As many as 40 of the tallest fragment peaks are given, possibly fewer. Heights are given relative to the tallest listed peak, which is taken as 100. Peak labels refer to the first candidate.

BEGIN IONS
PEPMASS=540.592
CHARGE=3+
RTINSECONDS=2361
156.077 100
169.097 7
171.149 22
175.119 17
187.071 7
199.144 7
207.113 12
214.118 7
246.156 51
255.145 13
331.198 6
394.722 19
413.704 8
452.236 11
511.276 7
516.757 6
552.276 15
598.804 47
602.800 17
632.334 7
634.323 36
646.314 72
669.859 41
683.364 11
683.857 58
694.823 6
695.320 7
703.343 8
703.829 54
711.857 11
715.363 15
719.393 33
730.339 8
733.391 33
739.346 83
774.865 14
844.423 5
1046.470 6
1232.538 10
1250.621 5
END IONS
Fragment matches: 175.119 -> y1; 246.156 -> y2; 632.334 -> y6; 394.722 -> y7(2+); 452.236 -> y8(2+); 516.757 -> y9(2+); 552.276 -> y10(2+); 602.800 -> y11(2+); 646.314 -> y12(2+); 703.829 -> y13(2+); 739.346 -> y14(2+); 774.865 -> y15(2+); 214.118 -> b3; 694.823 -> y13-18(2+); 695.320 -> y13-17(2+); 730.339 -> y14-18(2+); 187.071 -> AD internal
Candidates, best first:
  AAADSTAEDRASVEAR (99%)
Modifications: none | Molecular formula: C63H106N22O28 | Bond coverage: 12 of 15 | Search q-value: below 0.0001 | Protein: OmpA domain protein (SPO3171, Q5LNN2) | Species: Ruegeria pomeroyi | Observed mass: 1618.754 Da | Residues whose order the peaks leave open: A11-E14

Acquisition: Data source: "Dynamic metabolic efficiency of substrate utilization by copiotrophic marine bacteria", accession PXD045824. Organisms in this study: Alteromonas macleodii and Ruegeria pomeroyi DSS-3. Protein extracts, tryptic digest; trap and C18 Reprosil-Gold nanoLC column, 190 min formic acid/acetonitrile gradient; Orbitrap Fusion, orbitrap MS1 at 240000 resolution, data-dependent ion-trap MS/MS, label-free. For digestion, trypsin was used. Spectra from Orbitrap Fusion.